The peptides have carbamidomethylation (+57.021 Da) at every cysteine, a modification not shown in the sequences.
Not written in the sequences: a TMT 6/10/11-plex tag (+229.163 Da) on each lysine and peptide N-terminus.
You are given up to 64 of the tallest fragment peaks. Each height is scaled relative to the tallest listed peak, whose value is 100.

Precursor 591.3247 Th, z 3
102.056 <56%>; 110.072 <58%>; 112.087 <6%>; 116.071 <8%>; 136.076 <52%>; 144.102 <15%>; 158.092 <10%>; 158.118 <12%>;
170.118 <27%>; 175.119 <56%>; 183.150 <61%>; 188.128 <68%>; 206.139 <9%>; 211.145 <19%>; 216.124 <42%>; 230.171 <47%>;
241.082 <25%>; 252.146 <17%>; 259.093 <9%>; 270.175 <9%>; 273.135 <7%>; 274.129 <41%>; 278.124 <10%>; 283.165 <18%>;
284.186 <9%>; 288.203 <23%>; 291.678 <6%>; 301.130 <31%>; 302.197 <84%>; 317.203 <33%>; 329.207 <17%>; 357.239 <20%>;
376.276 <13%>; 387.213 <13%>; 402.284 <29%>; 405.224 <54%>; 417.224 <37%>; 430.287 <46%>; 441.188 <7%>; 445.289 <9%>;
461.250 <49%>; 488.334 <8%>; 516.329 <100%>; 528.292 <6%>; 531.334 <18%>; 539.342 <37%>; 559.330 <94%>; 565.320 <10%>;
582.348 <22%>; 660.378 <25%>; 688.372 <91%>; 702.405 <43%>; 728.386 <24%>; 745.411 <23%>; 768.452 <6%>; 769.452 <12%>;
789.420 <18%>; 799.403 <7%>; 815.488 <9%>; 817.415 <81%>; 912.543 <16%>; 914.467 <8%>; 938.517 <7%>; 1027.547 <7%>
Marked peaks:
175.119  y1 +R
288.203  y2 +L
445.289  y3 +R[+0.9840]
582.348  y4 +H
291.678  y4(2+)
745.411  y5 +Y
728.386  y11(2+)
317.203  b1 +S
430.287  b2 +L
559.330  b3 +E
688.372  b4 +E
817.415  b5 +E
914.467  b6 +P
1027.547  b7 +I
158.092  y1-17
565.320  y4-17
283.165  y4-17(2+)
938.517  y7-17
799.403  b5-18
531.334  a3
660.378  a4
789.420  a5
102.056  imm. E
110.072  imm. H
112.087  imm. R-17
136.076  imm. Y
230.171  cleaved tag
Possible sequences:
1. SLEEEPIYHR[+0.9840]LR [high, 90%]
Modifications: citrullination on R10
Elemental formula: C76[13C]4H127N20[15N]O24
Theoretical neutral mass: 1770.9467 Da
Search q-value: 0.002
Measured neutral mass: 1770.952 Da

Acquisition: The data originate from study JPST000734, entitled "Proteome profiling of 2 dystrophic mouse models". This one is from Mus musculus. Recorded for this sample: strain: C57BL/6 background; material: tibialis anterior muscle; health: mixed: healthy and Duchenne muscular dystrophy models; time: 80 weeks of age; multiplexed genotypes: wild type, mdx, mdx52 (3 mice each); fraction: IEF fraction 69. Proteolysis: trypsin. The instrument was Q Exactive, and the fragmentation method was HCD.